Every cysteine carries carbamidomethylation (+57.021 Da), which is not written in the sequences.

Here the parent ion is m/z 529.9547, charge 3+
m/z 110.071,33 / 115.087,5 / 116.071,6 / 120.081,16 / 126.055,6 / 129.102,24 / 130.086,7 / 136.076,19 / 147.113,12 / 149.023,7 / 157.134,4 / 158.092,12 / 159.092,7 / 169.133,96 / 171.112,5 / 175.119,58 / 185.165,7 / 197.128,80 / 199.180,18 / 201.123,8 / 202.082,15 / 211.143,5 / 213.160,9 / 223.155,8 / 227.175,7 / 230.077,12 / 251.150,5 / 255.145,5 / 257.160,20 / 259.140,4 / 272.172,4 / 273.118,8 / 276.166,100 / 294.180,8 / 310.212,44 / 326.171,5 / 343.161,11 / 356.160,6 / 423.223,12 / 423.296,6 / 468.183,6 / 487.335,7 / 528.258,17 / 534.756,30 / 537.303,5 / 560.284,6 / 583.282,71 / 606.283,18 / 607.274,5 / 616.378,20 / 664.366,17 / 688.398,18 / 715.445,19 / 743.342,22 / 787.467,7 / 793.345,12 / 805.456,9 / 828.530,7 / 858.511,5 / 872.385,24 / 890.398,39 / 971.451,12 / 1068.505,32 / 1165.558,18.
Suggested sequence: PVLIPPVEHSQDTR
Assignment confidence: 0.99
Calculated mass: 1586.8417 Da; Share of listed intensity explained: 65%; Backbone bonds with an ion: 10 of 13; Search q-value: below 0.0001; Precursor neutral mass: 1586.842 Da
Interpreted peaks: 110.071 -> imm(H); 158.092 -> y1-NH3; 169.133 -> a2; 175.119 -> y1; 185.165 -> int. VL-CO; 197.128 -> b2; 199.180 -> int. LI-CO; 211.143 -> int. IP; 213.160 -> int. VL; 227.175 -> int. LI; 259.140 -> y2-NH3; 276.166 -> y2; 294.180 -> int. PPV; 310.212 -> b3; 326.171 -> int. PVE; 423.223 -> int. PPVE; 423.296 -> b4; 468.183 -> int. HSQD; 534.756 -> y9^2; 560.284 -> int. PPVEH; 583.282 -> y10^2; 606.283 -> y5; 743.342 -> y6; 872.385 -> y7; 971.451 -> y8; 1068.505 -> y9; 1165.558 -> y10

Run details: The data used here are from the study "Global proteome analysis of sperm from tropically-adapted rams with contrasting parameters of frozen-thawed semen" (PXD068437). Organism of origin: Ovis aries. Recorded for this sample: strain: hair sheep. Proteolysis was carried out with trypsin. Instrument: Q Exactive Plus.